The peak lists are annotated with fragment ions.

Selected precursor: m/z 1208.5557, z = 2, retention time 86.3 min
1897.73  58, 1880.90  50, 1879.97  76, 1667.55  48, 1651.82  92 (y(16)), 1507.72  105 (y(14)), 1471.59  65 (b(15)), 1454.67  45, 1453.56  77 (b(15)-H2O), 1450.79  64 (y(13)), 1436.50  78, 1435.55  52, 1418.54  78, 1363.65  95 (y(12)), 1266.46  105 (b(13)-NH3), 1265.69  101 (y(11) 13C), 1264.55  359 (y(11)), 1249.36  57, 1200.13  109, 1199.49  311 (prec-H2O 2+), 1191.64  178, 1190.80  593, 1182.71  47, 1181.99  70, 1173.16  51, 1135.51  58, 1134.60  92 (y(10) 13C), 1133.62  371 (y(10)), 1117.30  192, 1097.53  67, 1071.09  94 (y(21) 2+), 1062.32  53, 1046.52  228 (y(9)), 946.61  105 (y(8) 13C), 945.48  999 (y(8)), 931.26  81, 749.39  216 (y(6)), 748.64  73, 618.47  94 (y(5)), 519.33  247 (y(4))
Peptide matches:
#1 QFGGFNNGSGSVMSTPVMVSQER [very strong]
Elemental formula: C101H158N30O35S2; Calculated mass: 2415.0947 Da; Matched intensity: 64%; Bonds covered: 12 of 22; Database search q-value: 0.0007; From protein: SED5-binding protein 3 (SFB3, P38810); Organism: Saccharomyces cerevisiae; Precursor neutral mass: 2415.097 Da; Order not shown by the fragments: Q1-F2, G3-N7, G8-S9, P16-V17, S20-R23

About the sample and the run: The material is from Saccharomyces cerevisiae. Recorded for this sample: run type: fraction series; material: daughter cells; time: one synchronized cell cycle from virgin G1 cells; fraction: 10. Digested with trypsin. Data acquired on LTQ Orbitrap. MS2 resolution: low (0.5 m/z tolerance).